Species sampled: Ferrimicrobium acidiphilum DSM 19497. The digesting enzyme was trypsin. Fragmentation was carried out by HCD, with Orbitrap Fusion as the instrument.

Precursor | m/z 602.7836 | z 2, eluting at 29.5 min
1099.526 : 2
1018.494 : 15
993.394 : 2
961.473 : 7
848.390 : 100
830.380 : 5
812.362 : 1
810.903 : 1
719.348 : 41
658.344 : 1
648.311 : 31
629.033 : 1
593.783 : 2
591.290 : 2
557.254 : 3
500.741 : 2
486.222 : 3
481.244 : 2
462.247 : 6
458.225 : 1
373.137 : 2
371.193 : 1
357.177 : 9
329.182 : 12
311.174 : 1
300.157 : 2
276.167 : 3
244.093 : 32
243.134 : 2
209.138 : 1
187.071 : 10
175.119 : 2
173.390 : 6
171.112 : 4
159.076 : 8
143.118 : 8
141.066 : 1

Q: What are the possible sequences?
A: DAGIEAGEWTR
Confidence: confident

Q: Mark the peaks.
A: 848.390 [y7], 719.348 [y6], 244.093 [b3], 648.311 [y5], 1018.494 [y9], 329.182 [a4], 187.071 [b2], 357.177 [b4], 143.118 [internal GI-CO], 159.076 [a2], 961.473 [y8], 462.247 [y3], 830.380 [y7-H2O], 171.112 [internal GI], 276.167 [y2], 486.222 [b5], 557.254 [b6], 591.290 [y4], 593.783 [p-H2O++], 243.134 [internal IE], 175.119 [y1], 300.157 [internal GIE], 481.244 [y8++], 500.741 [y9-H2O++], 458.225 [a5], 371.193 [internal AGIE]

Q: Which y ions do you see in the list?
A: y1, y2, y3, y4, y5, y6, y7, y8 and y9.

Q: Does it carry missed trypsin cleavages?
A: None present.

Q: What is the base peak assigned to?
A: That peak, m/z 848.390, is y7: the last 7 residues (EAGEWTR), charge 1+.

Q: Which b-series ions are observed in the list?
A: b2, b3, b4, b5 and b6.